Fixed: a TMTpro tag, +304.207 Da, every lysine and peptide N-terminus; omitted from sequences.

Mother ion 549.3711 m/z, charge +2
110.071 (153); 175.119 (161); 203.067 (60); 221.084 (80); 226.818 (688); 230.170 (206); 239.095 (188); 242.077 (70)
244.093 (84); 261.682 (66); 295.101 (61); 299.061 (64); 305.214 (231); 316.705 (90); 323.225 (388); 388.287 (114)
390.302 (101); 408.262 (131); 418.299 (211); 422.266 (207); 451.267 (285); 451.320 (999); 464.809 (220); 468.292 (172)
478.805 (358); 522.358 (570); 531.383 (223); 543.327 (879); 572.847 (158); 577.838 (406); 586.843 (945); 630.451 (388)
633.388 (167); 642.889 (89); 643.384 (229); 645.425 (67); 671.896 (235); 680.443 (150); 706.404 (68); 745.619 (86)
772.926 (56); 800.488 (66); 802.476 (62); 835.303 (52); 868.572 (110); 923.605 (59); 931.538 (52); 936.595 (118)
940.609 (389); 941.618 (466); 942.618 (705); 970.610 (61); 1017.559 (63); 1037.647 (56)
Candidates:
  ILVPPVR 85%
Modified residues: only the fixed ones; Chemical formula: C46[13C]7H93N11[15N]2O11; Precursor error: -1.5 ppm; Neutral mass: 1096.728 Da; Order not fixed by the main ion series: P4-V6
Fragment annotation: y1 (175.119); cleaved tag (305.214); a1 (390.302); b1 (418.299); y4-NH3 (451.267); y4 (468.292); b2 (531.383); b3 (630.451); y6 (680.443)

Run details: Digested with trypsin. Measurements were performed with Orbitrap Fusion Lumos as the instrument.